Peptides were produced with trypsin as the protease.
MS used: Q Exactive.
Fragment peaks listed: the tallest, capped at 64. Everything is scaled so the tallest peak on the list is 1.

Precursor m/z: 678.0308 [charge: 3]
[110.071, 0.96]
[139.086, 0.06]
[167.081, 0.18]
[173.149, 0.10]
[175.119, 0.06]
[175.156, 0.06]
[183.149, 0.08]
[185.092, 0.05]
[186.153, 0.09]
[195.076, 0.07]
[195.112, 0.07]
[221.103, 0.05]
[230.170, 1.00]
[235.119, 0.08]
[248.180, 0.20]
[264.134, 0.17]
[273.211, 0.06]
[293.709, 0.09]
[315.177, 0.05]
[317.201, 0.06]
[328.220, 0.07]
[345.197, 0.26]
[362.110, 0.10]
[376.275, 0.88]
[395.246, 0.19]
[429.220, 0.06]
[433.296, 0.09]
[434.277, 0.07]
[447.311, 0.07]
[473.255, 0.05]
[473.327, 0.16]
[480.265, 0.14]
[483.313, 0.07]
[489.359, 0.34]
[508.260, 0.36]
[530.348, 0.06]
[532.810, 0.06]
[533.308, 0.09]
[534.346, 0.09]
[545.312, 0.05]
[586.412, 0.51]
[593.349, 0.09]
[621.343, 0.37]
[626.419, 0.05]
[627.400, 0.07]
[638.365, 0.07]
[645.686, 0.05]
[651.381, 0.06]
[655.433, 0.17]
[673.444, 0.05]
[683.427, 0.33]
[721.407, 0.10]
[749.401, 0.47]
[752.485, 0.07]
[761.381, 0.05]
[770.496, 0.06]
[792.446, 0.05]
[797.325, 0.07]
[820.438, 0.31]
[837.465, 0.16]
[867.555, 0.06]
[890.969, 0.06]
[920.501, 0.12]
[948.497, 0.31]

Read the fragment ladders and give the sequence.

The precursor is at m/z 678.0308, its charge is 3+, and its neutral mass is 2031.071 Da.

y series, reading in from the C-terminus, initial value water plus a proton (19.018):
y1 376.275: +357.257 = K(+229.16)
y2 489.359: +113.084 = L/I
y3 586.412: +97.053 = P
Taking the last y ion from MH+ leaves 1445.67 = an unread stretch

b series | from N-terminus | start H+ (1.007):
b1 345.197: +344.190 = D with the terminal +229.16
b2 508.260: +163.063 = Y
b3 621.343: +113.083 = L/I
b4 749.401: +128.058 = Q
b5 820.438: +71.037 = A
b6 948.497: +128.059 = Q

Across the two ladders, b 948.497 to the complement of y 586.412: 498.18 = an unread stretch

The steps fix (tmt)-DYLQAQ[498.18]PLK(tmt), where a mass stands for residues that they leave open. L is written for L/I.

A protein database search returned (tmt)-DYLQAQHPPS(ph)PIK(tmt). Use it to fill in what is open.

498.18 Da is HPPS(ph), whose residues add up to 498.163.
Peptide mass: 2031.060 Da (calculated).

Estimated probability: 0.90
Annotation: immonium H 110.071, PP internal 195.112, intact tag 230.170, HP internal 235.119, y3^2 293.709, a1 317.201, y4-H3PO4^2 328.220, b1 345.197, PPS(ph) internal 362.110, y1 376.275, a2 480.265, y2 489.359, b2 508.260, y3 586.412, a3 593.349, b3 621.343, y4-H3PO4 655.433, a4 721.407, b4 749.401, y5-H3PO4 752.485, a5 792.446, b5 820.438, a6 920.501, b6 948.497